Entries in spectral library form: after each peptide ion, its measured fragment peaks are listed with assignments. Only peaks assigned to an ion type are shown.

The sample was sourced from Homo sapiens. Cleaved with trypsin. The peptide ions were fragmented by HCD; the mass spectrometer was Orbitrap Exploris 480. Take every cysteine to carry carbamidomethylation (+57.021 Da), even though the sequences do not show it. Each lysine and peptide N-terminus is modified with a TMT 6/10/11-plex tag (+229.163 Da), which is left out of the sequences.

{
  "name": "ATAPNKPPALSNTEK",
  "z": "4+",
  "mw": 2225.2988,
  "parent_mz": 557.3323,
  "ions": [[807.439,5.5,"y5"],[790.417,7.9,"y5-NH3"],[789.426,7.4,"y5-H2O"],[702.395,7.1,"y4-H2O"],[684.384,6.5,"b5"],[653.899,20.8,"b9^2+"],[606.366,13.7,"y3"],[569.854,7.0,"b7^2+"],[521.325,100.0,"b6^2+"],[505.316,24.7,"y2"],[487.302,9.5,"y2-H2O"],[473.292,27.9,"b3"],[445.294,5.7,"a3"],[402.253,6.7,"b2"],[376.276,57.9,"y1"],[301.207,12.2,"b1"],[266.149,10.5,"internal-PPA"],[230.170,81.2,"whole tag"],[195.113,4.3,"internal-PP"]]
}
Estimated confidence: confident